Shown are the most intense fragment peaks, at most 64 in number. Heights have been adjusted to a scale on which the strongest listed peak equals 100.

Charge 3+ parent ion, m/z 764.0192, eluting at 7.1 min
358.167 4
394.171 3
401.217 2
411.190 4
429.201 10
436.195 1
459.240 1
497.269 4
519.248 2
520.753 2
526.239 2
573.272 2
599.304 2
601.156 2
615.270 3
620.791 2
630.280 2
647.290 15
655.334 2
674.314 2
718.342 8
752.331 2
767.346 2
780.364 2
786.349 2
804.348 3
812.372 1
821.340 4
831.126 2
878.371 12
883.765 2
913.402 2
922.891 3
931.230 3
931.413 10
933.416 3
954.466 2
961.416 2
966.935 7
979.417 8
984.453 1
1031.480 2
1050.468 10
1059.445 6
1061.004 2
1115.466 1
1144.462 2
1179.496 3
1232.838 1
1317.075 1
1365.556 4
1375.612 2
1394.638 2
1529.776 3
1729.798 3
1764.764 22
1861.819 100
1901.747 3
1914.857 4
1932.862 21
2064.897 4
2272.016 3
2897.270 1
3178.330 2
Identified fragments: 519.248 -> y4; 718.342 -> y6 +AQ; 878.371 -> y8 +GC; 979.417 -> y9 +T; 1179.496 -> y11 +EA; 1365.556 -> y13 +GE; 1764.764 -> y17; 1861.819 -> y18 +P; 931.413 -> y18^2; 1932.862 -> y19 +A; 966.935 -> y19^2; 358.167 -> b4; 429.201 -> b5 +A; 620.791 -> b13^2; 630.280 -> y5-NH3; 961.416 -> y9-H2O; 922.891 -> y18-NH3^2; 1914.857 -> y19-H2O; 411.190 -> b5-H2O; 1394.638 -> b15-H2O; 497.269 -> internal PPSSK
Candidate: ATGQAPPSSKGEEATGCAQESQR (almost certain)
Modified residues: none; Chemical formula: C90H148N30O38S; Calculated monoisotopic mass: 2289.0292 Da; Mass error: +2.9 ppm; Explained intensity: 67%; Bonds covered: 10 of 22; Source protein: CaM kinase-like vesicle-associated protein (Camkv, Q3UHL1); Taxon: Mus musculus; Stretches of unproven order: A1-Q4, P7-K10, G11-E12, G16-C17, A18-Q19, E20-R23

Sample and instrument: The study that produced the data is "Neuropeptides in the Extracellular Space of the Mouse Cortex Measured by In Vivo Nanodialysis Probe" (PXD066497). The sample under study is from Mus musculus. No protease was added before measurement. Instrument: timsTOF Pro.